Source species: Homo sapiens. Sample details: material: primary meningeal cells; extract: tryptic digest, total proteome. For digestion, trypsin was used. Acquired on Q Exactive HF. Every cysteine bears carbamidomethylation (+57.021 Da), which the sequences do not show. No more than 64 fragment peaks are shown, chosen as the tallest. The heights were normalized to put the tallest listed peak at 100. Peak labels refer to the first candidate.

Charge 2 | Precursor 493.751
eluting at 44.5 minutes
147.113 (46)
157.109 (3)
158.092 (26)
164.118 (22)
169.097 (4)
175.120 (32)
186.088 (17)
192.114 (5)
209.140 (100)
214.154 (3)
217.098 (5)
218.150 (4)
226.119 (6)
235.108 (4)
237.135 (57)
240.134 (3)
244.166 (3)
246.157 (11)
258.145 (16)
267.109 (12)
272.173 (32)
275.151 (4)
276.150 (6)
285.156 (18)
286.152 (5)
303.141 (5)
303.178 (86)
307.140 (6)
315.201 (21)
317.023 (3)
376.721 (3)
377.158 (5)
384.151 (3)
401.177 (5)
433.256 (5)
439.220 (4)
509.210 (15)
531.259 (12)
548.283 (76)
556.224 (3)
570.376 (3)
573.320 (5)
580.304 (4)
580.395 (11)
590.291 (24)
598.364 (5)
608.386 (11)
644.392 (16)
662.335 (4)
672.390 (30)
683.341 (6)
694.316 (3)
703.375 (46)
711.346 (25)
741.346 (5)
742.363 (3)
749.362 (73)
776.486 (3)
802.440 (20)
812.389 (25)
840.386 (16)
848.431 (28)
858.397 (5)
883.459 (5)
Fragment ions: 147.113: y1 | 439.220: y3 | 433.256: b3 | 548.283: b4 | 711.346: b5 | 840.386: b6 | 258.145: y2-H2O | 812.389: y6-H2O | 531.259: b4-NH3 | 694.316: b5-NH3
Shortlist:
1) RYLDYEK - 90%
PTMs: none
Formula: C45H67N11O14
Backbone bonds with an ion: 4 of 6
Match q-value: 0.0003
Protein: Protein RRP5 homolog (PDCD11, Q14690)
Residues: 1837-1843
Organism: Homo sapiens
Neutral mass: 985.487 Da
Order not fixed by the main ion series: R1-L3